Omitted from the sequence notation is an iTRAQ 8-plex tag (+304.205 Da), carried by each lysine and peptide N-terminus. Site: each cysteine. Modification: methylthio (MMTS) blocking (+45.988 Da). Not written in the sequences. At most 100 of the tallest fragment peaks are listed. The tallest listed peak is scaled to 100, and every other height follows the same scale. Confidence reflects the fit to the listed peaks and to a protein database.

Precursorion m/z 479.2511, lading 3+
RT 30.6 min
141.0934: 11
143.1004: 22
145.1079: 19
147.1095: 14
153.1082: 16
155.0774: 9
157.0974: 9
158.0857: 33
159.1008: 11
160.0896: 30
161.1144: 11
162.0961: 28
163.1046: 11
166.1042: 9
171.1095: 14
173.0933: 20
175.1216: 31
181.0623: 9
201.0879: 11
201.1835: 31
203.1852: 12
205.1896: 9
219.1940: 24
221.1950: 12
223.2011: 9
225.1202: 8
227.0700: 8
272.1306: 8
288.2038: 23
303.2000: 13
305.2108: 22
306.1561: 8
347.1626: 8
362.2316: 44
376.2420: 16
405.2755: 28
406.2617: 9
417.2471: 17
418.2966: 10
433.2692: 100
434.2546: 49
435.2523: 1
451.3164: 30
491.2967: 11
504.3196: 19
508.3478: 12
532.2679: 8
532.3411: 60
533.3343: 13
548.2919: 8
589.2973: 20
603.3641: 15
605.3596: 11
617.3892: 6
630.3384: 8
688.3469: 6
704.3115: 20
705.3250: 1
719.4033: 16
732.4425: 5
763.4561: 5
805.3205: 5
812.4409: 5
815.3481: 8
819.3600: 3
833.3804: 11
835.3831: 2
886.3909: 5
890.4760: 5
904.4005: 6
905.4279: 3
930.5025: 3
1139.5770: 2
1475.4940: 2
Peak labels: 175.1216 y1+, 288.2038 y2+, 305.2108 whole tag, 362.2316 b1+, 405.2755 a2+, 417.2471 y3+, 433.2692 b2+, 532.2679 y4+, 532.3411 b3+, 589.2973 y5+, 704.3115 y6+, 815.3481 y7-H2O+, 886.3909 y8-H2O+, 904.4005 y8+
Proposed peptides:
1. GAVAEDGDELR	0.99
Calculated mass: 1434.7257 Da; Explained intensity: 35%; Cleavages seen: 9 of 10; From protein: DNA repair nuclease/redox regulator APEX1 (APEX1, P27695); Neutral mass: 1434.731 Da; Order taken from the database: A4-E5

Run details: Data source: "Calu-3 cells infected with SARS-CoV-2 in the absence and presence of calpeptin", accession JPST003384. Sampled organism(s): Homo sapiens. Recorded for this sample: strain: Calu-3; material: cells. Enzyme used for proteolysis: trypsin. Data were collected on TripleTOF 5600.